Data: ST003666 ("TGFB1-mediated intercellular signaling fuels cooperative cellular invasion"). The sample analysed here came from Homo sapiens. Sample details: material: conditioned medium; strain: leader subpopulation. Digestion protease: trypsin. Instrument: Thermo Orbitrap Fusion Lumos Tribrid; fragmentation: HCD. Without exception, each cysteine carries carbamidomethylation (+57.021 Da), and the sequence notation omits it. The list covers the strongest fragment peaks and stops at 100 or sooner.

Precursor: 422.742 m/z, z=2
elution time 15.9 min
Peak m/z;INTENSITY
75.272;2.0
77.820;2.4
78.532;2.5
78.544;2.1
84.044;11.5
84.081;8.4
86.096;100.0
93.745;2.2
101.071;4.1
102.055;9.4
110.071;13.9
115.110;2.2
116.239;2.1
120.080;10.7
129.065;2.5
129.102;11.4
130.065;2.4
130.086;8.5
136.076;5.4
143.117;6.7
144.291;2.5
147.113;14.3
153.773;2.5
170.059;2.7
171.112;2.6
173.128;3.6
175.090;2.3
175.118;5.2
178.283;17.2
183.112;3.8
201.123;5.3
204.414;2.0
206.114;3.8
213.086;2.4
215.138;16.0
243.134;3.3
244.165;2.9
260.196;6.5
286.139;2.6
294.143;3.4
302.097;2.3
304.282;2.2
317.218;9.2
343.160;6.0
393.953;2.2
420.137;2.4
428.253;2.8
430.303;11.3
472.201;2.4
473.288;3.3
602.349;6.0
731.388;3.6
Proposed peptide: LEGDLGLK, probability 99%
Modified residues: none; Elemental formula: C37H65N9O13; Share of listed intensity explained: 65%; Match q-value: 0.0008; Taxon: Homo sapiens; Measured neutral mass: 843.469 Da; Peptide ends: one end was not made by the enzyme
Ions assigned: immonium L/I = 86.096, a2 = 215.138, y1 = 147.113, immonium E-18 = 84.044, y1-18 = 129.102, y4 = 430.303, immonium E = 102.055, y3 = 317.218, y1-17 = 130.086, immonium K-17 = 84.081, int. LG-28 = 143.117, y2 = 260.196, int. GDLG = 343.160, y6 = 602.349, y7 = 731.388, b2 = 243.134, int. GDL = 286.139, int. LG = 171.112, int. EGD = 302.097